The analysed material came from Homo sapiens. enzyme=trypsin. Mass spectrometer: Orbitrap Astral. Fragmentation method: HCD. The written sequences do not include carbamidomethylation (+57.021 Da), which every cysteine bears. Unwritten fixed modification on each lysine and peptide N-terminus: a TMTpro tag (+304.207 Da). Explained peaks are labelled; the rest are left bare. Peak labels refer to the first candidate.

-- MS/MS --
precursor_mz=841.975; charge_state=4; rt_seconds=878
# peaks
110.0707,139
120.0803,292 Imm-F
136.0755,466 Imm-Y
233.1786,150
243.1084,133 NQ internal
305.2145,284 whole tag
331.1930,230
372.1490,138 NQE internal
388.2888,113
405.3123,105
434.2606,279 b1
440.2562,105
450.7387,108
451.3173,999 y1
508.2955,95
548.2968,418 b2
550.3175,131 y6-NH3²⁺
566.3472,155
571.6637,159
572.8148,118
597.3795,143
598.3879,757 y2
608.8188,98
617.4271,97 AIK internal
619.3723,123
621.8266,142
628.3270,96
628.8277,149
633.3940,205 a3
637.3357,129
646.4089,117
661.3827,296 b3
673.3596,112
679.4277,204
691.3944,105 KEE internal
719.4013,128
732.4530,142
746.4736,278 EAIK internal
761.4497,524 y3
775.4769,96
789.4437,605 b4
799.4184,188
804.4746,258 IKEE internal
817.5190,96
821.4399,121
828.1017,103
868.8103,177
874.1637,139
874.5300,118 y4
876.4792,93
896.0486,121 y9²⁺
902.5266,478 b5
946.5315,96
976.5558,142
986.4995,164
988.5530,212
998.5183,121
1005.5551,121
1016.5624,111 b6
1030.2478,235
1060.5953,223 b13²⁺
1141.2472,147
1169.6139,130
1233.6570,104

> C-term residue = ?
The residue is lysine (K).

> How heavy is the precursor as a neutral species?
3363.871 Da, where the mass equals 4 times (m/z − 1.00728).

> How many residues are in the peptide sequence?
The peptide is 20 residues long.

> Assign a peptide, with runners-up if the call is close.
ENLQLNQETEAIKEELLYFK, 99%

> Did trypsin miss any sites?
Yes: after K13 (1 in all).

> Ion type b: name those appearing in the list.
b1, b2, b3, b4, b5, b6 and b13.